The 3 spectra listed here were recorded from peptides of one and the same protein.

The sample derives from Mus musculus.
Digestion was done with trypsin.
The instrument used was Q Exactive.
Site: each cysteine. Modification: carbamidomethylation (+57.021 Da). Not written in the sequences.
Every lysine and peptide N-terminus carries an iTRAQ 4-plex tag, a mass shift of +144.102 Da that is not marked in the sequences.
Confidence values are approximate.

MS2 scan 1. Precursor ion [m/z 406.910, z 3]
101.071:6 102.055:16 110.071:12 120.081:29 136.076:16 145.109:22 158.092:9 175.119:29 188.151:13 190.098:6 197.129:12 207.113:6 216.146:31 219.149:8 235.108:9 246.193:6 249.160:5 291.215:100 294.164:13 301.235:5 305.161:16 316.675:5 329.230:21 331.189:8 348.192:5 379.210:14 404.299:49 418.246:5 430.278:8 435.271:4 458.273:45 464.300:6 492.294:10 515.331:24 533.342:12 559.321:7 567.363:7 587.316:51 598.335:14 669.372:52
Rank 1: ALEEVEIK, 99%
Peak assignments:
- 291.215: y1
- 587.316: b4
- 404.299: y2
- 458.273: b3
- 216.146: b1
- 515.331: y3-H2O
- 145.109: tag ion
- 329.230: b2
- 102.055: immonium E
- 188.151: a1
- 533.342: y3
- 430.278: a3
- 559.321: a4
- 301.235: a2

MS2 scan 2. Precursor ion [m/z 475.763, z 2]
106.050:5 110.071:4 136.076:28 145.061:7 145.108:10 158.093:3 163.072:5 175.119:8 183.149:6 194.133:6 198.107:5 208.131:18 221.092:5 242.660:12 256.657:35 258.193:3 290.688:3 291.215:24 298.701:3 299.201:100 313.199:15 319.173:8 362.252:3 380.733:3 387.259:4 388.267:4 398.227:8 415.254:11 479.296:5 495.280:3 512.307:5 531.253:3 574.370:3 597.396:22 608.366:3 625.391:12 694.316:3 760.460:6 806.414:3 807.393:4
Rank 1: RNPIYGS, 99%
Peak assignments:
- 136.076: immonium Y
- 597.396: a4
- 313.199: b4^2
- 625.391: b4
- 415.254: b2
- 145.108: tag ion
- 398.227: b2-NH3
- 145.061: y2-H2O
- 106.050: y1
- 512.307: b3
- 163.072: y2
- 387.259: a2
- 495.280: b3-NH3
- 608.366: b4-NH3

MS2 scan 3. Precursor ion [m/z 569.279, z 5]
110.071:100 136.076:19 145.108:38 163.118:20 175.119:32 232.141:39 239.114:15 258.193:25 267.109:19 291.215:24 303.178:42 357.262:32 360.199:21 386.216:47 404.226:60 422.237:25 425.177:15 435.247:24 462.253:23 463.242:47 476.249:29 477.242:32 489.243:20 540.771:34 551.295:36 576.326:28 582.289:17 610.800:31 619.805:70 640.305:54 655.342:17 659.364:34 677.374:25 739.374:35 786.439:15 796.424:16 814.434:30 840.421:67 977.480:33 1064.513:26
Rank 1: GNFLTHHETGVAGANQSHTVYSQSR, 99%
Peak assignments:
- 110.071: immonium H
- 619.805: b10^2
- 840.421: y7
- 640.305: y5
- 463.242: b3
- 145.108: tag ion
- 739.374: y6
- 540.771: b8^2
- 659.364: b5-H2O
- 977.480: y8
- 175.119: y1
- 477.242: y4
- 610.800: b10-H2O^2
- 814.434: b6
- 476.249: b7^2
- 576.326: b4
- 1064.513: y9
- 677.374: b5
- 435.247: a3
- 489.243: y8^2
- 267.109: int. HE
- 136.076: immonium Y
- 582.289: b9-H2O^2
- 796.424: b6-H2O
- 239.114: int. TH
- 786.439: a6
- 425.177: int. HETG

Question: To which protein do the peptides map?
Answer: Uncharacterized protein C10orf62 homolog (Q80Y39).

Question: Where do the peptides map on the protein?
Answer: ALEEVEIK (164-171), GNFLTHHETGVAGANQSHTVYSQSR (174-198), RNPIYGS (298-304).

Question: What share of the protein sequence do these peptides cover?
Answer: That is 40 of 304 residues, so 13%.